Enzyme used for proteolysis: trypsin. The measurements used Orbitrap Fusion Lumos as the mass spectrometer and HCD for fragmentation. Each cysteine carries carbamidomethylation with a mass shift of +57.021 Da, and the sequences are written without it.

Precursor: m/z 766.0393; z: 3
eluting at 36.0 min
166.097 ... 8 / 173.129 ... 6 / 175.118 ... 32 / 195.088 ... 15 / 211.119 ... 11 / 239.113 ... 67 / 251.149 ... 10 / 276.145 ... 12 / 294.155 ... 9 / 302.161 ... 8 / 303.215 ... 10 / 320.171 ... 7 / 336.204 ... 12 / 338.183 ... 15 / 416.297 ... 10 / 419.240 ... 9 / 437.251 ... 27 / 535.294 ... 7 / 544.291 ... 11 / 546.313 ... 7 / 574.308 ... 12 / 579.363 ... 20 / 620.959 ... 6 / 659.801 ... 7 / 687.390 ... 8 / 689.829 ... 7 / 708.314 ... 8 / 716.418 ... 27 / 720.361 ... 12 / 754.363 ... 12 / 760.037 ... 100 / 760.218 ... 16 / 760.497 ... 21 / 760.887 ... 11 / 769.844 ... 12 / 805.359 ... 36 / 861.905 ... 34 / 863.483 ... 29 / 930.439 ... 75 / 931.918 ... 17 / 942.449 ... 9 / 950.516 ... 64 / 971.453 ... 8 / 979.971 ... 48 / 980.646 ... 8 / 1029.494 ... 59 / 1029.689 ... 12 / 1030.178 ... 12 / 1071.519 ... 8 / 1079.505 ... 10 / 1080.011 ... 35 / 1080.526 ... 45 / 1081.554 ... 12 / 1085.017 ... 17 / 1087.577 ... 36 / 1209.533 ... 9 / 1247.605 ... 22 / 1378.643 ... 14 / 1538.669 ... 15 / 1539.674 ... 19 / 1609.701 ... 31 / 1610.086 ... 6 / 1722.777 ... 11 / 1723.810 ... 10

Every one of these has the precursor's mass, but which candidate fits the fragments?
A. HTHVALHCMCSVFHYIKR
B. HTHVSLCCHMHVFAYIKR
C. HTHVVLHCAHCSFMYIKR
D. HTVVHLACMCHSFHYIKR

Result: D, HTVVHLACMCHSFHYIKR. Matching b and y ions: 9 for A, 8 for B, 13 for C and 28 for D.

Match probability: 0.99
Annotation:
ion	m/z
y(1)	175.118
a(2)	211.119
b(2)	239.113
internal HL	251.149
y(2)	303.215
b(3)-H2O	320.171
internal VVH	336.204
b(3)	338.183
y(3)	416.297
b(4)-H2O	419.240
b(4)	437.251
y(8)-H2O 2+	535.294
y(8) 2+	544.291
a(5)	546.313
b(5)	574.308
y(4)	579.363
b(6)	687.390
y(10) 2+	689.829
b(12)-H2O 2+	708.314
y(5)	716.418
parent-H2O 3+	760.037
y(11) 2+	769.844
y(12) 2+	805.359
y(13) 2+	861.905
y(6)	863.483
y(14) 2+	930.439
b(15)-H2O 2+	931.918
y(7)	950.516
y(15)-NH3 2+	971.453
y(15) 2+	979.971
y(16) 2+	1029.494
y(17)-NH3 2+	1071.519
y(17) 2+	1080.011
y(8)	1087.577
b(10)	1209.533
y(9)	1247.605
y(10)	1378.643
y(11)	1538.669
y(11) 13C	1539.674
y(12)	1609.701
y(13)	1722.777